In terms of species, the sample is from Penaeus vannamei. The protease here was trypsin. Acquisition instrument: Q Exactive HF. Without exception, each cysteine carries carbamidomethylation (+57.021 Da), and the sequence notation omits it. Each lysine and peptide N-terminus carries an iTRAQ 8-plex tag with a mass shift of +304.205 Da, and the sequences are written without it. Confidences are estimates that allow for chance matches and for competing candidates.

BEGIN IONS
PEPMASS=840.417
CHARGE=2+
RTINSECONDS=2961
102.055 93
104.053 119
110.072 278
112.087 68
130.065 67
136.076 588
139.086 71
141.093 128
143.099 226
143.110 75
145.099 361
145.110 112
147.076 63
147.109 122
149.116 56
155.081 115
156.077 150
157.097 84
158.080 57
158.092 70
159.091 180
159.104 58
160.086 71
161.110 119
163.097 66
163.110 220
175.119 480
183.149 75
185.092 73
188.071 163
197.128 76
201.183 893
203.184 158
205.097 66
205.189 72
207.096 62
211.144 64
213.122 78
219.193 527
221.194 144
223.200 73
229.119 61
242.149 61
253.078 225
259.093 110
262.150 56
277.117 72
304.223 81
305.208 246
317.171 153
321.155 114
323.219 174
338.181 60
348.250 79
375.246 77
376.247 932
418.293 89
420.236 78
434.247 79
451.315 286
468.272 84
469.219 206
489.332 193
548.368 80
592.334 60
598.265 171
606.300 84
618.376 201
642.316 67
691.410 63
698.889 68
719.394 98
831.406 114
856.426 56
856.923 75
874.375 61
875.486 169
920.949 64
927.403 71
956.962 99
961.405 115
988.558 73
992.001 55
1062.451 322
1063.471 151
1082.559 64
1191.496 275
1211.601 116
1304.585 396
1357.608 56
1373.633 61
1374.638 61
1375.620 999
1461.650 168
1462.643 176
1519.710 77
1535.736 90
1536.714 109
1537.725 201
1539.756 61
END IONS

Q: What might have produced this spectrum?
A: {"ALETSFEEMYR": "99%"}

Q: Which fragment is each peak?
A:
ion	m/z
y1	175.119
y2	338.181
y3	469.219
y4	598.265
y6	874.375
y7	961.405
y8	1062.451
y9	1191.496
y10	1304.585
b1	376.247
b2	489.332
b3	618.376
b7	1082.559
b8	1211.601
y1-17	158.092
y2-17	321.155
a1	348.250
p-18^2+	831.406
Imm-E	102.055
Imm-M	104.053
Imm-R-17	112.087
Imm-Y	136.076

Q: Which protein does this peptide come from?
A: Methionine aminopeptidase (C7M84_014954, A0A423SS39), residues 144 to 154.

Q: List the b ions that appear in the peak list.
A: b1, b2, b3, b7 and b8.

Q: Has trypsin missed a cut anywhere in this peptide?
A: No, none.

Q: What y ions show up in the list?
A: y1, y2, y3, y4, y6, y7, y8, y9 and y10.